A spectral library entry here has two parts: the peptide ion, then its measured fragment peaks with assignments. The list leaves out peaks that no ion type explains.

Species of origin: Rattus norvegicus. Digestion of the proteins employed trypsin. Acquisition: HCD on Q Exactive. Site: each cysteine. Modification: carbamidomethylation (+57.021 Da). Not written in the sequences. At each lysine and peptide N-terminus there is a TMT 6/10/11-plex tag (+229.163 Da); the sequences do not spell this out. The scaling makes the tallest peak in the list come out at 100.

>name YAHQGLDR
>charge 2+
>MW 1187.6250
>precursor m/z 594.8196
Ion m/z	INTENSITY	Ion
1014.52	19	b7
899.49	3	b6
871.50	4	a6
796.41	22	y7
786.41	7	b5
729.39	11	b4
725.37	15	y6
708.34	4	y6-17
701.39	3	a4
601.33	37	b3
588.31	8	y5
586.31	9	precursor-17(2+)
585.81	8	precursor-18(2+)
573.33	16	a3
571.29	6	y5-17
507.76	8	b7(2+)
499.25	4	b7-17(2+)
464.27	35	b2
460.25	9	y4
450.25	5	b6(2+)
443.23	2	y4-17
436.28	7	a2
414.20	3	internal QGLD
393.71	33	b5(2+)
393.23	30	b1
385.19	5	b5-17(2+)
365.24	16	a1
365.20	16	b4(2+)
363.19	3	y6(2+)
337.16	5	internal AHQ
299.17	2	internal QGL
290.15	4	y2
273.12	10	y2-17
266.12	8	internal HQ
230.17	60	intact tag
209.10	6	internal AH
186.09	3	internal QG
175.12	100	y1
158.09	11	y1-17
157.11	4	y1-18
112.09	7	imm(R-17)
110.07	19	imm(H)
101.07	7	imm(Q)
Estimated confidence: 99%